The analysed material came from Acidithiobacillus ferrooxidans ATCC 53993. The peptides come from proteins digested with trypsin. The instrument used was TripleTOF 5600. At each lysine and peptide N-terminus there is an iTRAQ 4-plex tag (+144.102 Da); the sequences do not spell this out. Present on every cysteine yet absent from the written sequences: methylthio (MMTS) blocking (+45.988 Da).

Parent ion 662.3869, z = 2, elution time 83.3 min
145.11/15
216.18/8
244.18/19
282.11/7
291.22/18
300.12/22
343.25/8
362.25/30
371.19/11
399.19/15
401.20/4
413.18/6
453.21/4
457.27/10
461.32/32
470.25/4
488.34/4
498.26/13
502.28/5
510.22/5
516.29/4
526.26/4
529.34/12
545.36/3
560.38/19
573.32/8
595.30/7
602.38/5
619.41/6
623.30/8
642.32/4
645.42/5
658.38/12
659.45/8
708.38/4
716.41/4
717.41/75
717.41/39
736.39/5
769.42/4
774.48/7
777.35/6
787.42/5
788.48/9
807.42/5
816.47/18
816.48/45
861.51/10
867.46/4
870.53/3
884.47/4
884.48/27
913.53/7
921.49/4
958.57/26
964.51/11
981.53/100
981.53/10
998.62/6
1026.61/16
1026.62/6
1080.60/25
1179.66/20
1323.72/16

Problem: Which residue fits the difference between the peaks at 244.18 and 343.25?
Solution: The peaks are 99.07 apart, matching valine (V) with residue mass 99.07.

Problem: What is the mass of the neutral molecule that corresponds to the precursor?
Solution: Evaluating 2 × (m/z − 1.00728) gives 1322.759 Da.

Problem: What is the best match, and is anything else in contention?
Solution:
1. VVPPEEGILAR (prob. 99%)

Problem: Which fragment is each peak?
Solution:
y8+: 884.48
y10+: 1080.60
b1+: 244.18
intact tag: 145.11
y6+: 658.38
y5+: 529.34
y9-NH3+: 964.51
y9+: 981.53
b2+: 343.25
a1+: 216.18
y7+: 787.42
y7-H2O+: 769.42
y8-NH3+: 867.46
Probably co-isolated: AKGGDVPLPSDVVVAK (3+), giving y3+ 461.32, b2+ 488.34, b3+ 545.36, y4+ 560.38, y5+ 659.45, b5+ 717.41, y6+ 774.48, b6+ 816.48, y7+ 861.51, b7+ 913.53, y8+ 958.57, b8+ 1026.61